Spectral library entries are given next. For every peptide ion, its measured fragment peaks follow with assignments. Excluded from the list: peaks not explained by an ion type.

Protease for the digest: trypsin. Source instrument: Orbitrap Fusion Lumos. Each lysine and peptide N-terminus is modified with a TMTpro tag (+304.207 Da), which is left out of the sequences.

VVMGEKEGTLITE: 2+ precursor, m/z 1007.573
305.214; 23 <intact tag>
376.287; 20 <a1>
404.281; 46 <b1>
503.350; 28 <b2>
562.350; 11 <int EK>
626.881; 16 <b6++>
634.391; 18 <b3>
691.408; 26 <b4>
719.914; 13 <b8++>
761.431; 6 <b9-H2O++>
770.437; 61 <b9++>
817.973; 26 <b10-H2O++>
820.450; 11 <b5>
826.979; 89 <b10++>
883.521; 100 <b11++>
934.045; 21 <b12++>
998.566; 19 <prec-H2O++>
1194.692; 9 <y8>
1362.751; 9 <y10-H2O>
1380.762; 8 <y10>
Posterior probability: 99%

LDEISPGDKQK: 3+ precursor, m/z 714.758
305.213; 45 <intact tag>
390.305; 22 <a1>
418.297; 39 <b1>
451.320; 100 <y1>
506.343; 42 <y3++>
533.326; 77 <b2>
563.857; 12 <y4++>
579.379; 19 <y2>
634.373; 14 <a3>
640.892; 66 <y6++>
662.367; 91 <b3>
684.411; 44 <y7++>
775.451; 58 <b4>
805.476; 20 <y9++>
846.473; 13 <b10++>
846.978; 23 <b10++ 13C>
862.481; 63 <b5>
1011.687; 15 <y3>
1131.586; 35 <b8>
1183.724; 13 <y5>
1280.781; 38 <y6>
1367.809; 25 <y7>
Posterior probability: 99%